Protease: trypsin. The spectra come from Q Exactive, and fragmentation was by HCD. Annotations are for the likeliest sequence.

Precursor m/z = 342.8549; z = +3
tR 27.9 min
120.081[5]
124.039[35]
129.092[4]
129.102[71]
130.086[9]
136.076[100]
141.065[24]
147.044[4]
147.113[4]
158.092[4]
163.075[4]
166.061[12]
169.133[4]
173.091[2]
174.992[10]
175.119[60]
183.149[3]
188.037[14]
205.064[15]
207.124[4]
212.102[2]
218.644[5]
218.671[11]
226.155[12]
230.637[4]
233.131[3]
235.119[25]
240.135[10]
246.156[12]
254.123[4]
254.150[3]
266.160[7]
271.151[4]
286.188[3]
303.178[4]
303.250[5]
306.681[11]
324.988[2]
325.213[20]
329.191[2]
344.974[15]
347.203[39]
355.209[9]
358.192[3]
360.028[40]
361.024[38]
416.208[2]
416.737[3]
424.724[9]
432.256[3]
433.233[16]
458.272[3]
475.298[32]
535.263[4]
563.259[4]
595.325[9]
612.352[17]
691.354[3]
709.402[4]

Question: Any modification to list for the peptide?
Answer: Yes. Modification list: oxidation on M2.

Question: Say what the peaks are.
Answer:
b2-CH4SO: 141.065
y1-NH3: 158.092
y1: 175.119
b2: 205.064
y2: 246.156
b3-CH4SO: 254.150
y5²⁺: 306.681
y3-H2O: 329.191
y3: 347.203
y6²⁺: 355.209
y4-NH3: 458.272
y4: 475.298
y5-NH3: 595.325
y5: 612.352

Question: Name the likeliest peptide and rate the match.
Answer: GM(ox)IPHKTAR (firm, 99%)